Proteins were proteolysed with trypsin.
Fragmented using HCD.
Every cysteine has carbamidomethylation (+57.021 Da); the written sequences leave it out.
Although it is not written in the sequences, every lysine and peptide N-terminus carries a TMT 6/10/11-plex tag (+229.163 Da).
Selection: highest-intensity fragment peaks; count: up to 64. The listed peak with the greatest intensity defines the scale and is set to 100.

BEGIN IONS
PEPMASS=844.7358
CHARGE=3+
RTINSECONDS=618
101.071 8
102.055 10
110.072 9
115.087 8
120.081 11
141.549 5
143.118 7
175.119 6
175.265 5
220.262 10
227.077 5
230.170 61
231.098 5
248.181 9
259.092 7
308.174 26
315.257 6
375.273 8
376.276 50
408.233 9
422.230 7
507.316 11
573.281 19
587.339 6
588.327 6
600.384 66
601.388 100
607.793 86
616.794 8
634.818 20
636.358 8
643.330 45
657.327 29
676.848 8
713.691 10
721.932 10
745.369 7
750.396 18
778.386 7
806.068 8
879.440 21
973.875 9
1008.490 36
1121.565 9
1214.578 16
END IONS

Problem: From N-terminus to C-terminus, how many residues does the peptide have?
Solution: 17 residues.

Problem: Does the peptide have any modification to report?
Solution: Yes, report phosphorylation on S9.

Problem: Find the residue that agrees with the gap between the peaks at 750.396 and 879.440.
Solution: The gap equals 129.044 and corresponds to glutamate (E), which has a residue mass of 129.043.

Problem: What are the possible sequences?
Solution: {"NRDVEMGNS[Phospho]VIEENEMK": "99%"}

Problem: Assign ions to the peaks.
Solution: 376.276 is y1 | 507.316 is y2 | 636.358 is y3 | 750.396 is y4 | 879.440 is y5 | 1008.490 is y6 | 1121.565 is y7 | 308.174 is b3++ | 422.230 is b5++ | 573.281 is b8++ | 1214.578 is b9-H3PO4 | 607.793 is b9-H3PO4++ | 657.327 is b10-H3PO4++ | 778.386 is b12-H3PO4++ | 231.098 is EE-CO internal | 259.092 is EE internal | 102.055 is imm(E) | 230.170 is intact tag

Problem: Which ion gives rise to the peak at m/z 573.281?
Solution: The ion observed at m/z 573.281 is b8++. It represents the first 8 residues (NRDVEMGN), charge 2+.